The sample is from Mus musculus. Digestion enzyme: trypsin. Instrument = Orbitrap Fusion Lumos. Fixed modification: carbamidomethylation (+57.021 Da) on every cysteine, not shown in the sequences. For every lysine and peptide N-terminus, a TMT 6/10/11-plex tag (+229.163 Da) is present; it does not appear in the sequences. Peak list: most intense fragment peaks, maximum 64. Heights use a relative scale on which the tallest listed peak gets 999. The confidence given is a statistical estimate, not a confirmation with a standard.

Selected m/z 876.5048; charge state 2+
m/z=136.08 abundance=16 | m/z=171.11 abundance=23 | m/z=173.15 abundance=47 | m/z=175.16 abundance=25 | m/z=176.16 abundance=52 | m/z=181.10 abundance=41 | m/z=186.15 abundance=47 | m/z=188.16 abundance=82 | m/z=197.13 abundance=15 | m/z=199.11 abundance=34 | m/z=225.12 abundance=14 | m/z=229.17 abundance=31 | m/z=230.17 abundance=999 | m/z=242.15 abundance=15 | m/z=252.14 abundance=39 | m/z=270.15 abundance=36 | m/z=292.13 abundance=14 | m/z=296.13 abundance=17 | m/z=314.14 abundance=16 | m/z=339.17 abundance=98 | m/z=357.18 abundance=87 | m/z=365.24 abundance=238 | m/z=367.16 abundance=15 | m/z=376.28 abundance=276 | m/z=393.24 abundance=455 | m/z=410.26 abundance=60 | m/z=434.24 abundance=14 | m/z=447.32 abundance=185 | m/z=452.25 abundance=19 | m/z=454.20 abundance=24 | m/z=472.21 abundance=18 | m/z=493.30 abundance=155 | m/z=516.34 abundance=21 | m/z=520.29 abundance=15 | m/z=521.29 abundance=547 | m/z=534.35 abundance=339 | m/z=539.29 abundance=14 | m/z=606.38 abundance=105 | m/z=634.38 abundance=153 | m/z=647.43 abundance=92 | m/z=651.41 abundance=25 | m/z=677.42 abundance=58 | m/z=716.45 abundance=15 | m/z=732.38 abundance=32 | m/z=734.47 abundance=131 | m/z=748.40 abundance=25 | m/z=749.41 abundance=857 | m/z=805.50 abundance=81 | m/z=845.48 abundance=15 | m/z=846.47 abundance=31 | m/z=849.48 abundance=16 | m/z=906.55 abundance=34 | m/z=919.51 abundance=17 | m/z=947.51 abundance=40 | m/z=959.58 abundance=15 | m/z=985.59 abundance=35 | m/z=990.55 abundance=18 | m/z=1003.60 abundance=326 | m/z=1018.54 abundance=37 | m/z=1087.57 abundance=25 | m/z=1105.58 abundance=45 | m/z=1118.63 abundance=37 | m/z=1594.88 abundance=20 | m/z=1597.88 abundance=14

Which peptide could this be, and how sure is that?
YQLDPTASISAK [0.99]

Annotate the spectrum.
376.28 is y1 +K, 447.32 is y2 +A, 534.35 is y3 +S, 647.43 is y4 +I, 734.47 is y5 +S, 805.50 is y6 +A, 906.55 is y7 +T, 1003.60 is y8 +P, 1118.63 is y9 +D, 393.24 is b1 +Y, 521.29 is b2 +Q, 634.38 is b3 +L, 749.41 is b4 +D, 947.51 is b6 +PT, 1018.54 is b7 +A, 1105.58 is b8 +S, 516.34 is y3-18, 716.45 is y5-18, 985.59 is y8-18, 732.38 is b4-17, 1087.57 is b8-18, 365.24 is a1, 493.30 is a2, 606.38 is a3, 919.51 is a6, 990.55 is a7, 171.11 is PT-28 internal, 181.10 is PT-18 internal, 199.11 is PT internal, 242.15 is QL internal, 252.14 is PTA-18 internal, 270.15 is PTA internal, 296.13 is DPT-18 internal, 314.14 is DPT internal, 357.18 is QLD internal, 136.08 is immonium Y, 230.17 is intact tag

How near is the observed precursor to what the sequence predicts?
The theoretical m/z is 876.5008, which gives an error of +4.5 ppm.

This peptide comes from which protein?
Non-selective voltage-gated ion channel VDAC2 (Vdac2, Q60930), residues 237 to 248.